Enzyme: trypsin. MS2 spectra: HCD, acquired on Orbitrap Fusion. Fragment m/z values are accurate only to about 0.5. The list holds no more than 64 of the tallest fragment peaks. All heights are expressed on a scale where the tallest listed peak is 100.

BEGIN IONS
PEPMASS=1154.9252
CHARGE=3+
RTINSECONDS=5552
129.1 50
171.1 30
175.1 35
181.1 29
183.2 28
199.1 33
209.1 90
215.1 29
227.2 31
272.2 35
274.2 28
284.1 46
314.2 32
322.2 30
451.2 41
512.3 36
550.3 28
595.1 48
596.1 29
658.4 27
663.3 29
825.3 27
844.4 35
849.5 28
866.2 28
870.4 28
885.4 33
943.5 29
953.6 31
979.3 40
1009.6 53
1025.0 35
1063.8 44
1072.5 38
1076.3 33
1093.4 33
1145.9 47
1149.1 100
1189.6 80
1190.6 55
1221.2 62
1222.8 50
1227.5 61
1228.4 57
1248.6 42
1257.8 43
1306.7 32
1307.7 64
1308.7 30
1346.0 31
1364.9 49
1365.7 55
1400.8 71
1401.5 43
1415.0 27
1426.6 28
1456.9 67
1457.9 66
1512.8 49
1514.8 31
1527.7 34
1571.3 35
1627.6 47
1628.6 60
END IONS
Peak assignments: 175.1 -> y1 +R; 1072.5 -> y18^2+; 1257.8 -> y21^2+ +EEI; 1364.9 -> y23^2+ +DV; 1456.9 -> y25^2+ +LA; 1627.6 -> y28^2+ +IEV; 209.1 -> b2 +HA; 322.2 -> b3 +I; 451.2 -> b4 +E; 550.3 -> b5 +V; 663.3 -> b6 +L; 849.5 -> b8 +AD; 1093.4 -> b19^2+; 825.3 -> b15-H2O^2+; 181.1 -> a2
Matches:
- HAIEVLADVEEISFNFFHSEDVVRHPVVAR picked at isotope +1, probability 0.20
- HAIEVLADVEEISFN(deam)FFHSEDVVRHPVVAR, probability 0.15
Measured neutral mass: 3461.754 Da (M+1 peak)